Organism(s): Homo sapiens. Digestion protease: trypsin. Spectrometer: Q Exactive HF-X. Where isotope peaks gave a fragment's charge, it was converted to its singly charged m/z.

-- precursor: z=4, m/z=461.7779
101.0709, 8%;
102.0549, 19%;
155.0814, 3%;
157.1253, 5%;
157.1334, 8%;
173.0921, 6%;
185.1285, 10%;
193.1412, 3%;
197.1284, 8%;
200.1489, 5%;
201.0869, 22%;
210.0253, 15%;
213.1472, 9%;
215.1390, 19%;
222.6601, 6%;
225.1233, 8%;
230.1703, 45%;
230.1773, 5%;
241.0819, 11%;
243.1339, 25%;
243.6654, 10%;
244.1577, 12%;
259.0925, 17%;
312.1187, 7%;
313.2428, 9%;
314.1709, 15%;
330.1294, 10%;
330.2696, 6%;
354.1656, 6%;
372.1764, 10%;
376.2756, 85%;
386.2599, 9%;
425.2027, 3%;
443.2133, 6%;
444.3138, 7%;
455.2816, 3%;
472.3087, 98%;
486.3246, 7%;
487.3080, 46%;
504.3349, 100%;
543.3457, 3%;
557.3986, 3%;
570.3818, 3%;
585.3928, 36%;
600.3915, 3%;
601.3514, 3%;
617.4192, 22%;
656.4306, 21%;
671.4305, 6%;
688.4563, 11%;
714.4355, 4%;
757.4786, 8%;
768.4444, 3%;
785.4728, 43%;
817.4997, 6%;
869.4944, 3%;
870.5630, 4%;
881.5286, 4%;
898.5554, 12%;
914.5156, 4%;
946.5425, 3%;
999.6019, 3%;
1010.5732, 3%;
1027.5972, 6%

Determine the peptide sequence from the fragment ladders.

With a charge of 4+, the precursor at m/z 461.7779 amounts to 1843.082 Da as a neutral molecule.

y series, C-terminal residue first, counted from water plus a proton (19.018):
y1 376.2756: +357.2578 = K(+229.16)
y2 504.3349: +128.0593 = Q
y3 617.4192: +113.0843 = L/I
y4 688.4563: +71.0371 = A
y5 817.4997: +129.0434 = E
y6 946.5425: +129.0428 = E
What is left from the last y ion to MH+: 897.55 = a stretch of undetermined residues

The b ions, taken from the N-terminus, build up from a proton (1.007):
b2 472.3087: +471.3014 = a gap that could be K(+229.16) + N
b3 585.3928: +113.0841 = L/I
b4 656.4306: +71.0378 = A
b5 785.4728: +129.0422 = E
b6 898.5554: +113.0826 = L/I
b7 1027.5972: +129.0418 = E

These singly charged ions give only part of the sequence: {471.3014}LAELEEALQK[TMT6plex]. Any L could be I.

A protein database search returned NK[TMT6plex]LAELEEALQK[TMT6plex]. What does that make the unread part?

NK[TMT6plex] accounts for the 471.3014 gap (calc. 471.301).
The whole peptide comes to 1843.082 Da, against 1843.082 measured.

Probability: 99%
Annotated peaks:
504.3349: y2
472.3087: b2
376.2756: y1
487.3080: y2-NH3
230.1703: whole tag
785.4728: b5
585.3928: b3
243.1339: internal EL
617.4192: y3
201.0869: internal AE
656.4306: b4
215.1390: internal EL-CO
102.0549: E immonium
259.0925: internal EE
314.1709: internal LAE
244.1577: y2-NH3++
898.5554: b6
688.4563: y4
241.0819: internal EE-H2O
372.1764: internal ELE
330.1294: internal EEA
185.1285: internal LA
757.4786: a5
157.1334: internal LA-CO
225.1233: internal EL-H2O
101.0709: Q immonium
444.3138: a2
486.3246: y2-H2O
312.1187: internal EEA-H2O
817.4997: y5
173.0921: internal AE-CO
443.2133: internal AELE
671.4305: y4-NH3
1027.5972: b7
354.1656: internal ELE-H2O
881.5286: b6-NH3
870.5630: a6
455.2816: b2-NH3
999.6019: a7
946.5425: y6
1010.5732: b7-NH3
557.3986: a3
600.3915: y3-NH3
768.4444: b5-NH3